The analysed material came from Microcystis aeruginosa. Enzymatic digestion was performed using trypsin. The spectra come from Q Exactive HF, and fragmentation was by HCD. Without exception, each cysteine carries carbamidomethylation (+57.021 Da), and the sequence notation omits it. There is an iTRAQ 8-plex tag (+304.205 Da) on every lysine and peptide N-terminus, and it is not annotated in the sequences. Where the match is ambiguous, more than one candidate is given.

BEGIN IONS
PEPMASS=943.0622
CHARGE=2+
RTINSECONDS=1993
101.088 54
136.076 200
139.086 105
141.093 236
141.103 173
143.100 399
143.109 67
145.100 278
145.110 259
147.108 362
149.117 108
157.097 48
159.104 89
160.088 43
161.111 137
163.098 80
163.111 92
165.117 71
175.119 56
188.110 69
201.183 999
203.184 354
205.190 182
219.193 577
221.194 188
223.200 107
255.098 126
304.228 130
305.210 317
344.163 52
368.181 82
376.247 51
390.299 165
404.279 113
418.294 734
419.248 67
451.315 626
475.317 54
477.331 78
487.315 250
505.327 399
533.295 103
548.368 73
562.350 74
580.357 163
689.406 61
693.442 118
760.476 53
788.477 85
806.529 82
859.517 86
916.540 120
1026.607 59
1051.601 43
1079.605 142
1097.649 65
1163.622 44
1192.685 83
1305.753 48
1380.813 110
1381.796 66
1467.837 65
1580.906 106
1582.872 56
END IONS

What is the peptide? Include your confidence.
- LSPSVAGYLIEK	high

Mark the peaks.
136.076 -> imm(Y) | 305.210 -> tag ion | 390.299 -> a1 | 418.294 -> b1 | 451.315 -> y1 | 477.331 -> a2 | 487.315 -> b2-H2O | 505.327 -> b2 | 562.350 -> y2-H2O | 580.357 -> y2 | 689.406 -> b4 | 693.442 -> y3 | 788.477 -> b5 | 806.529 -> y4 | 859.517 -> b6 | 916.540 -> b7 | 1026.607 -> y6 | 1051.601 -> a8 | 1079.605 -> b8 | 1097.649 -> y7 | 1192.685 -> b9 | 1305.753 -> b10 | 1380.813 -> y10 | 1467.837 -> y11

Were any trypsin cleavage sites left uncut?
No missed cleavages.